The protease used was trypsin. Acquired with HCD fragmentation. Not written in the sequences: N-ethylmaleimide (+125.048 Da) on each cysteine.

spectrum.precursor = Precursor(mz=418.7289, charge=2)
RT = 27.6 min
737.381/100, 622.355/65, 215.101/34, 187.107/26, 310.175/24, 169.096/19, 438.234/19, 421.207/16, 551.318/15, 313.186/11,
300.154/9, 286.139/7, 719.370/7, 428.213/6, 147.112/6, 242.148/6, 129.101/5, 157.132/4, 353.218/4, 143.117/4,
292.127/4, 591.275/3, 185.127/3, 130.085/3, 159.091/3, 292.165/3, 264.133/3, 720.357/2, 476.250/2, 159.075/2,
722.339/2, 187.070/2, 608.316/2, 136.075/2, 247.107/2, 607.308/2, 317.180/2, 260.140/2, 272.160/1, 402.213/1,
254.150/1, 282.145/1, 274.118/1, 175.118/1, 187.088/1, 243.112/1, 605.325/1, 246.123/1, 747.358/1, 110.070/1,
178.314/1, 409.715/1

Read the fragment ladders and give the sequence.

With m/z 418.7289 and charge 2+, the precursor has a neutral mass of 835.443 Da.

y series, C-terminal residue first, counted from water plus a proton (19.018):
y1 147.112: +128.094 = K
y2 310.175: +163.063 = Y
y3 438.234: +128.059 = Q
y4 551.318: +113.084 = L/I
y5 622.355: +71.037 = A
y6 737.381: +115.026 = D
Final y -> MH+: 99.07 = V

b series, read from the N-terminus, beginning at a proton (1.007):
b2 215.101: +214.094 = a gap, perhaps D + V
b3 286.139: +71.038 = A

This spectrum was matched to VDAIQYK, which has a computed mass of 835.444 Da. These steps cannot tell L from I.

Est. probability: 99%
Assigned peaks:
y1: 147.112
y2: 310.175
y3: 438.234
y4: 551.318
y5: 622.355
y6: 737.381
b2: 215.101
b3: 286.139
y1-H2O: 129.101
y1-NH3: 130.085
y2-H2O: 292.165
y3-NH3: 421.207
y5-NH3: 605.325
y6-H2O: 719.370
y6-NH3: 720.357
a2: 187.107
int(AI-CO): 157.132
int(DA-CO): 159.075
int(AI): 185.127
int(DA): 187.070
int(IQ): 242.148
int(QY-CO): 264.133
int(QY): 292.127
int(DAI): 300.154
int(AIQ): 313.186
int(DAIQ): 428.213
int(AIQY): 476.250
imm Y: 136.075